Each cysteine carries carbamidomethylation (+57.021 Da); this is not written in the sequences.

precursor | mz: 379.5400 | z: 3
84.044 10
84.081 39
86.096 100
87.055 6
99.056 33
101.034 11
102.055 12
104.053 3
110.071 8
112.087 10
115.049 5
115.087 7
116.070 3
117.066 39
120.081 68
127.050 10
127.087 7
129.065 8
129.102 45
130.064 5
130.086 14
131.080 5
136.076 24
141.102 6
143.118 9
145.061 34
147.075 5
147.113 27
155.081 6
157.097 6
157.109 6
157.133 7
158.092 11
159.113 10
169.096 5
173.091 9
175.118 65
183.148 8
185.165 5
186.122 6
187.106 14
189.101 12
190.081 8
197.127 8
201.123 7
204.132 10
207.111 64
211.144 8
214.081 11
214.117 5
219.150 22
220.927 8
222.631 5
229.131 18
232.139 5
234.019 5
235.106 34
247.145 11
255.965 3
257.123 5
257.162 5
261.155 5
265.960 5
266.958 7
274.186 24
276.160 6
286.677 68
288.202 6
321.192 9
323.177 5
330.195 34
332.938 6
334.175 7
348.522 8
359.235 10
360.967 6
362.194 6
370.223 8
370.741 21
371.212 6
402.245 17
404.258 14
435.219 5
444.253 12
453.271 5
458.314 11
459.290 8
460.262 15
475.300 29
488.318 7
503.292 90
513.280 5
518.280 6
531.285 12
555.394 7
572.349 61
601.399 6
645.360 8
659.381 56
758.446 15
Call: GSSFVSPATRK
Confidence: 0.99
PTMs: none; Formula: C49H81N15O16; Mass error: -0.4 ppm; Bonds covered: 8 of 10; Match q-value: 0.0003; Protein: Probable oxidoreductase AIM17 (AIM17, P23180); Species: Saccharomyces cerevisiae
Peak labels: {"147.113": "y1", "404.258": "y3", "475.300": "y4", "572.349": "y5", "286.677": "y5(2+)", "659.381": "y6", "330.195": "y6(2+)", "758.446": "y7", "453.271": "y8(2+)", "145.061": "b2", "129.102": "y1-18", "130.086": "y1-17", "321.192": "y6-18(2+)", "371.212": "y7-17(2+)", "444.253": "y8-18(2+)", "531.285": "y10-18(2+)", "127.050": "b2-18", "214.081": "b3-18", "117.066": "a2", "334.175": "internal SFV", "84.081": "imm. K-17", "112.087": "imm. R-17", "120.081": "imm. F"}

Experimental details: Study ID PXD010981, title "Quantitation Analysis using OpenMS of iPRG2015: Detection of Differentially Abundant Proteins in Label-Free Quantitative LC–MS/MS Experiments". Species: Saccharomyces cerevisiae. The sample: strain: S288c (ATCC 204508); material: tryptic digest of whole cells with spiked-in protein digests; spike-in mixture: sample 1. Digestion of the proteins employed trypsin. Data were collected with HCD fragmentation on Q Exactive.